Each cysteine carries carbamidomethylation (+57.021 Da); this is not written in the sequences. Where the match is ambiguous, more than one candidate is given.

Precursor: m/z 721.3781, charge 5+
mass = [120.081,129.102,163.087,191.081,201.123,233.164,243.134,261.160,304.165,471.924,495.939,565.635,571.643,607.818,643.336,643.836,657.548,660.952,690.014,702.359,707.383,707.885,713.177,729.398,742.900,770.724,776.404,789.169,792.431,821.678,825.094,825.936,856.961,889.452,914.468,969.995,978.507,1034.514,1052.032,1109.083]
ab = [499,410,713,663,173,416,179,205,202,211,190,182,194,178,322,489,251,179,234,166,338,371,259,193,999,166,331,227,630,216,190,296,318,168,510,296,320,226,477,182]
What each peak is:
m/z 607.82: y9++
m/z 643.34: y10++
m/z 707.38: y11++
m/z 471.92: y11+++
m/z 742.90: y12++
m/z 792.43: y13++
m/z 856.96: y14++
m/z 571.64: y14+++
m/z 914.47: y15++
m/z 978.51: y16++
m/z 1052.03: y17++
m/z 825.09: y20+++
m/z 191.08: b1+
m/z 304.17: b2+
m/z 889.45: b7+
m/z 970.00: y16-NH3++
m/z 163.09: a1+
m/z 233.16: int LF-CO
m/z 243.13: int IE
m/z 261.16: int LF
m/z 120.08: imm(F)
m/z 643.84: y10++ M+1
m/z 707.89: y11++ M+1
Best hit: [Carbamyl]-FIEQEKAKLEQLFQDEVAKAQQLREEQQR
Confidence: 90%
Modified residues: carbamylation on the N-terminus; Intensity explained: 70%; From protein: Plectin (PLEC, Q15149); Position in protein: 2645-2673; Taxon: Homo sapiens; Order not fixed by the main ion series: E3-A7, K8-L9, E10-L12, Q21-R29

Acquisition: Taxon: Homo sapiens. The sample: clinical group: histologically normal; time: fetal; material: ovary; extract: basic reversed-phase peptide fractionation; method: basic reversed-phase fractionation, LTQ Orbitrap Elite; fraction: 13. Peptides were produced with trypsin as the protease. The spectra were recorded with HCD fragmentation.